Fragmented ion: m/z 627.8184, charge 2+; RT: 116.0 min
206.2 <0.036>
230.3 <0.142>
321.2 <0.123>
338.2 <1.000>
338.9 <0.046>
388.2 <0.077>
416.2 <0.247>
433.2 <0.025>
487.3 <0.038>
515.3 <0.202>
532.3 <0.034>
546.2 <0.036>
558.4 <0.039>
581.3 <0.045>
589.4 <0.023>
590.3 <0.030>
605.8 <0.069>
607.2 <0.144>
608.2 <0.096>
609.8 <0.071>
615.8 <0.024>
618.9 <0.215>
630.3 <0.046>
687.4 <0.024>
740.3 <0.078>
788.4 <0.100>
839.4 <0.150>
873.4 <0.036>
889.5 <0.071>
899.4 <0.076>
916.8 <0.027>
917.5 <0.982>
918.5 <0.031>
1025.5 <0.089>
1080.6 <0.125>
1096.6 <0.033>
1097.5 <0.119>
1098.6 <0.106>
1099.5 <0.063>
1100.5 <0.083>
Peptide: [+229.1629]-WVDGTEYR, 99%
Mods: a TMT 6/10/11-plex tag on the N-terminus | Formula: C54[13C]4H84N13[15N]O17 | Monoisotopic mass: 1253.6243 Da | Intensity explained: 72% | Cleavages seen: 7 of 7 | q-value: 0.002 | Precursor neutral mass: 1253.622 Da
Explained peaks: 321.2: y2-NH3, 338.2: y2, 388.2: a1, 416.2: b1, 487.3: a2, 515.3: b2, 618.9: p-H2O^2, 630.3: b3, 687.4: b4, 740.3: y6, 788.4: b5, 839.4: y7, 889.5: a6, 899.4: b6-H2O, 917.5: b6, 918.5: b6 13C, 1080.6: b7

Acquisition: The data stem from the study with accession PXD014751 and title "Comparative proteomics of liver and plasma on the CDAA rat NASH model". Derived from Rattus norvegicus. Proteins were subjected to digestion with trypsin. Spectra from Orbitrap Fusion Lumos, fragmentation method CID. MS2 resolution: low (0.5 m/z tolerance).